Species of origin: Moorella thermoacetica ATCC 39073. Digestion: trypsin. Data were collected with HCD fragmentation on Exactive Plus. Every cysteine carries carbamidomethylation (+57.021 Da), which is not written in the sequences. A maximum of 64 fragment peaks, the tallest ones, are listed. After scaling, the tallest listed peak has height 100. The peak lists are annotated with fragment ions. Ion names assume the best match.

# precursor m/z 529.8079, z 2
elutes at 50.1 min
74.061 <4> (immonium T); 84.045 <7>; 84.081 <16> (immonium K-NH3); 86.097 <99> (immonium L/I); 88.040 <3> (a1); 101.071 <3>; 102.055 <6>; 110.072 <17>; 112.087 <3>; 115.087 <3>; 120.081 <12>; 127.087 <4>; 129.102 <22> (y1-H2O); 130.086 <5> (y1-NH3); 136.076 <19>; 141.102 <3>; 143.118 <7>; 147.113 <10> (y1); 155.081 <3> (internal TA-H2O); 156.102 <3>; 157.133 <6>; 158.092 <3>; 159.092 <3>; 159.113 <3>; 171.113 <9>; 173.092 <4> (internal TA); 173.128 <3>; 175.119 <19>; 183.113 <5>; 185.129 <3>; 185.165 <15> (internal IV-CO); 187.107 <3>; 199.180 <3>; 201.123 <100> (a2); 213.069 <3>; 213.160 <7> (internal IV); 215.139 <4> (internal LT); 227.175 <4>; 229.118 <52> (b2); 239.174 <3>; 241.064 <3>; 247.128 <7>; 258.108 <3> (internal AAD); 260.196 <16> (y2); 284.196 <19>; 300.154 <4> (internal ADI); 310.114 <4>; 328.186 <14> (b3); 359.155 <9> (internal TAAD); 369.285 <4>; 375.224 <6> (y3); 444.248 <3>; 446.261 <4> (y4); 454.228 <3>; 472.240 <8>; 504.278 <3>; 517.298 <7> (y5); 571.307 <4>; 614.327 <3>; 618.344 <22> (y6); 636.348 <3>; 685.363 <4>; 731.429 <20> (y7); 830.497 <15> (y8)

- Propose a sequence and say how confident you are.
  {"DIVLTAADIK": "high"}

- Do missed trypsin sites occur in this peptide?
  Missed cleavages: none.

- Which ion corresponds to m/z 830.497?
  What appears at m/z 830.497 is y8, namely the last 8 residues (VLTAADIK), charge 1+.

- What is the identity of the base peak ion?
  The ion at m/z 201.123 is a2, corresponding to the first 2 residues (DI), charge 1+, minus CO.